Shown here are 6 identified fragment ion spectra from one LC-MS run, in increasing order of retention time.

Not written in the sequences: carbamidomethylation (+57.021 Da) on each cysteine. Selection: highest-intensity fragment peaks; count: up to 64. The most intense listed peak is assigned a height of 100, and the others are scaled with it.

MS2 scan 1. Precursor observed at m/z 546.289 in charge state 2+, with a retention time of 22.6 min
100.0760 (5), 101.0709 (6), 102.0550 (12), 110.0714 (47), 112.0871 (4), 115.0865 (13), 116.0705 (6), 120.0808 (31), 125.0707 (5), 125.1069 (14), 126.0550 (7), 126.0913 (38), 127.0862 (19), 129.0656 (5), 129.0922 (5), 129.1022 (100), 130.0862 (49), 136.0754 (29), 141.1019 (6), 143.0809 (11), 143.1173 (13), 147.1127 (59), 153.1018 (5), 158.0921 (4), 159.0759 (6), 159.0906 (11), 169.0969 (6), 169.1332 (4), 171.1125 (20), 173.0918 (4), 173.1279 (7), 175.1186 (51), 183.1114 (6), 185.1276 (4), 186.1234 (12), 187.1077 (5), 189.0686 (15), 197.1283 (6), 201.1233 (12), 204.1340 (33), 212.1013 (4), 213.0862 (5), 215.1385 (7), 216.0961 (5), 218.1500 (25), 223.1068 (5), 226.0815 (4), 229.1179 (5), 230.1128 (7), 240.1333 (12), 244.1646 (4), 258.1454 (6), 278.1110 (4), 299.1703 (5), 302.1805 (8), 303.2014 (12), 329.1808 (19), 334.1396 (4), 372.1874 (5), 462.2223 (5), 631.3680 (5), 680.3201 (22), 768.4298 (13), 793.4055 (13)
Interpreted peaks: y1-H2O = 129.10, y1 = 147.11, y1-NH3 = 130.09, F immonium = 120.08, y2 = 218.15, y6 = 680.32, b1 = 171.11, y3-H2O = 329.18, a1 = 143.12, y7 = 793.41, E immonium = 102.06, y2-NH3 = 201.12, Q immonium = 101.07, y4 = 462.22, b2 = 299.17, internal AFD = 334.14
Peptide candidates:
* (ac)-KQIAFDEAK (probable, 90%)
Mods: acetylation on the N-terminus | Bonds covered: 6 of 8 | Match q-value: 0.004

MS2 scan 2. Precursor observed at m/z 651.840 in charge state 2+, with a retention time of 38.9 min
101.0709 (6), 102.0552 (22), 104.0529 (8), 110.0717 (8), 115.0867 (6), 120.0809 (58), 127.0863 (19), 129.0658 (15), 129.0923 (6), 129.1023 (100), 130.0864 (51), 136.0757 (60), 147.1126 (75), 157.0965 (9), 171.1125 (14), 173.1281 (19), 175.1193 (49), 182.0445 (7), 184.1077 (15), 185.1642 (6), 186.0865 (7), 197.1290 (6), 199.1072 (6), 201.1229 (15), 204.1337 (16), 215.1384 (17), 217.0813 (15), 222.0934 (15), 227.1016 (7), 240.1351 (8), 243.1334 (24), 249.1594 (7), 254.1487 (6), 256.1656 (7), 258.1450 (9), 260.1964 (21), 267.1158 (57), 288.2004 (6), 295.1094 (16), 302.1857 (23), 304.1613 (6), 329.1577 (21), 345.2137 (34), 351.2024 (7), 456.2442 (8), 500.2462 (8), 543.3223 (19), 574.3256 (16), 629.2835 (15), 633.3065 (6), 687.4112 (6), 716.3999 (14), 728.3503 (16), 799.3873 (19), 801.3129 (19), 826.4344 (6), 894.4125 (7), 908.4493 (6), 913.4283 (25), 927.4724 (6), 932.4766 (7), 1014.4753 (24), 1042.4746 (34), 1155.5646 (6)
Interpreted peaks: y1-H2O = 129.10, y1 = 147.11, y1-NH3 = 130.09, b9 = 1042.47, b8 = 913.43, a9 = 1014.48, E immonium = 102.06, y2 = 260.20, b7 = 799.39, y5 = 574.33, b6 = 728.35, b5 = 629.28, b4 = 500.25, b10 = 1155.56
Peptide candidates:
* DRLDEVANEIK isolated at M+1 (secure, 99%)
Mods: none | Bonds covered: 7 of 10 | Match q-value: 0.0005

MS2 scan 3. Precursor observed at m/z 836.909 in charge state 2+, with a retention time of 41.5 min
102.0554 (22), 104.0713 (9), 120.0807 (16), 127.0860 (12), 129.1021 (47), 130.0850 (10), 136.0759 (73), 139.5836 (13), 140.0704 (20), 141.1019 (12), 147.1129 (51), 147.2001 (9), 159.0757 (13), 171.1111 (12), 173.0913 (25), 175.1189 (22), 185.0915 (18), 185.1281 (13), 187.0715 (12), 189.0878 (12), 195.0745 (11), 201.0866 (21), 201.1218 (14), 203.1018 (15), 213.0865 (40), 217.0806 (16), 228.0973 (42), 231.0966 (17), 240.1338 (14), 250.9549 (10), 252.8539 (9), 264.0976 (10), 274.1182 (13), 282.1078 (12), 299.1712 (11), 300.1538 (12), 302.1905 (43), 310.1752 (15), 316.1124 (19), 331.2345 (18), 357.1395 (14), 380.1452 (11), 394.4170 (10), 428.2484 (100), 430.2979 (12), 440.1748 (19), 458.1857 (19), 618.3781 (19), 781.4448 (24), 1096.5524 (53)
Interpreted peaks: Y immonium = 136.08, y10 = 1096.55, y1 = 147.11, y1-H2O = 129.10, b2-H2O = 213.09, y7 = 781.44, a1 = 102.06, y6 = 618.38, internal DAE = 316.11, b5-H2O = 458.19, y3 = 331.23, b2 = 231.10, a2 = 203.10, b4-H2O = 357.14, y4 = 430.30, internal EYS = 380.15, y1-NH3 = 130.09
Peptide candidates:
* ETSGTVDAEYSTVALK isolated at M+2 (probable, 90%)
Mods: none | Bonds covered: 7 of 15 | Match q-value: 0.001

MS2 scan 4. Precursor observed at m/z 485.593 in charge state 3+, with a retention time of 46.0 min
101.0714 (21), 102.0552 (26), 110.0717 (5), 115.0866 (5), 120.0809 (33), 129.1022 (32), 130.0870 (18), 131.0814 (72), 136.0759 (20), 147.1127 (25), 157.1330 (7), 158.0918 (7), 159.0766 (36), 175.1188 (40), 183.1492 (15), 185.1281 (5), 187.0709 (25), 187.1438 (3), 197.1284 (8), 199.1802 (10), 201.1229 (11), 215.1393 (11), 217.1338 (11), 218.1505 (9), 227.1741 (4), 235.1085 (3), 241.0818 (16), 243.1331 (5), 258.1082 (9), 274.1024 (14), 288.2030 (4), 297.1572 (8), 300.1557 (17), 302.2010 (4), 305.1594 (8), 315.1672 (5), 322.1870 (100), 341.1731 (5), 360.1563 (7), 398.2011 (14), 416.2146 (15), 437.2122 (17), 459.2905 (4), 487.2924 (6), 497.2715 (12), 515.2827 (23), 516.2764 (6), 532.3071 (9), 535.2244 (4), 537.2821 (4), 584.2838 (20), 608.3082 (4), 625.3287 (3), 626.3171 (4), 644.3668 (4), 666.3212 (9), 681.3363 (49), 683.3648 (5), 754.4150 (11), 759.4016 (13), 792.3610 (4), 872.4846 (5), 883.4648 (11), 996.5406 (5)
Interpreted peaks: a2 = 131.08, b2 = 159.08, y1-H2O = 129.10, E immonium = 102.06, y1 = 147.11, Q immonium = 101.07, y1-NH3 = 130.09, internal DAL = 300.16, b3 = 274.10, y8 = 883.46, y2-NH3 = 201.12, y7 = 754.42, internal ADA = 258.11, y2 = 218.15, y9 = 996.54, H immonium = 110.07, y4 = 459.29
Peptide candidates:
* SADALLEASHQLAK isolated at M+1 (secure, 99%)
Mods: none | Bonds covered: 8 of 13 | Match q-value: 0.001

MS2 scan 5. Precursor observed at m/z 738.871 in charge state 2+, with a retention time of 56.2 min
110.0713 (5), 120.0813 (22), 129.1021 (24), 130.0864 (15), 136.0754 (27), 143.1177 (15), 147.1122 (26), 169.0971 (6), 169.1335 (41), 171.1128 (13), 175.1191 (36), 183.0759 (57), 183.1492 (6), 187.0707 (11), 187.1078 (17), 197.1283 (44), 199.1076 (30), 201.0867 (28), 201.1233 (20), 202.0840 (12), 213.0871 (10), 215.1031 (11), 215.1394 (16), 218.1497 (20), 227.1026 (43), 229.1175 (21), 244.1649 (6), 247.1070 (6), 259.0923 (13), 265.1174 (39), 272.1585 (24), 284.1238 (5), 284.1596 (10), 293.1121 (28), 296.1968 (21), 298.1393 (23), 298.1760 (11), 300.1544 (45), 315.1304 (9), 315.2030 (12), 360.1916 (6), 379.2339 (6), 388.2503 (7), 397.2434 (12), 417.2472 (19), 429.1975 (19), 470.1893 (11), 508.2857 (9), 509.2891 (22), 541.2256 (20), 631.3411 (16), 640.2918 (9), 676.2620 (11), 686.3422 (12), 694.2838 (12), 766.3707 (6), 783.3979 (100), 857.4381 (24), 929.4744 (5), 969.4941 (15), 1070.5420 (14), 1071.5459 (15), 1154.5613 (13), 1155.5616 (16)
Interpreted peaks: y7 = 783.40, a2 = 265.12, y1 = 175.12, b2 = 293.11, Y immonium = 136.08, y3 = 417.25, b11-H2O isotope = 1155.56, y9 = 969.49, y10 isotope = 1071.55, y10 = 1070.54, b11-H2O = 1154.56, y6 = 686.34, internal SVP = 284.16, y7-NH3 = 766.37
Peptide candidates:
* EYLTSVPGPDLER isolated at M+1 (secure, 99%)
Mods: none | Bonds covered: 7 of 12 | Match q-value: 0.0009

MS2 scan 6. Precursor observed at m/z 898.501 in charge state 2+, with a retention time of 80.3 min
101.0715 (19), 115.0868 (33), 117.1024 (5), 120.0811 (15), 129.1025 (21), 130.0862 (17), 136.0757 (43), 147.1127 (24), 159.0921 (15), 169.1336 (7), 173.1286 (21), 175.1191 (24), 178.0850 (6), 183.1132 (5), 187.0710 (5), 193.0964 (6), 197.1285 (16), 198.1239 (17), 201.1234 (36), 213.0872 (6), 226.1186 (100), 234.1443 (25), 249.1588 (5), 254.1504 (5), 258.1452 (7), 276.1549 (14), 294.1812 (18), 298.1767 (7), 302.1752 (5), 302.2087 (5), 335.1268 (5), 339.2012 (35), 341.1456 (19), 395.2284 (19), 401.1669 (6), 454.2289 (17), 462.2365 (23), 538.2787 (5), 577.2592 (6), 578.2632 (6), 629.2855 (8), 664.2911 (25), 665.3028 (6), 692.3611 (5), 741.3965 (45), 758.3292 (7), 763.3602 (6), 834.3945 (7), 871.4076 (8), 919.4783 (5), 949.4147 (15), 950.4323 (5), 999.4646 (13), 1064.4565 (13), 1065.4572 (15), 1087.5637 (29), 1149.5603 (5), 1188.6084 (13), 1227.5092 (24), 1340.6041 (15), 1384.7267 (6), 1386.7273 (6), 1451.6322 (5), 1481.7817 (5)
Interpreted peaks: y14++ = 741.40, b2 = 201.12, y10 = 1087.56, y2 = 234.14, y1 = 147.11, y1-H2O = 129.10, a2 = 173.13, internal PPVT = 395.23, internal PPV = 294.18, y1-NH3 = 130.09, y11 = 1188.61, internal PVT = 298.18, y13 = 1384.73, y8 = 919.48, b2-H2O = 183.11, y14 = 1481.78
Peptide candidates:
* SLLPPVTPAELNTEVSK isolated at M+1 (secure, 99%)
Mods: none | Bonds covered: 8 of 16 | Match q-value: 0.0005

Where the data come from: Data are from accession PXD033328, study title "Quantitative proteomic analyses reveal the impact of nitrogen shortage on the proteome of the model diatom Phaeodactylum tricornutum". Species sampled: Phaeodactylum tricornutum. The study provides a reference proteome of the model diatom Phaeodactylum tricornutum under nitrogen shortage. Cells were grown for 7 days in triplicate flasks in nitrogen-rich (10N10P) or nitrate-free (00N10P) artificial seawater medium, and proteomes were compared by label-free quantitative proteomics. Protease for the digest: trypsin. Which instrument and fragmentation? Q Exactive HF and HCD.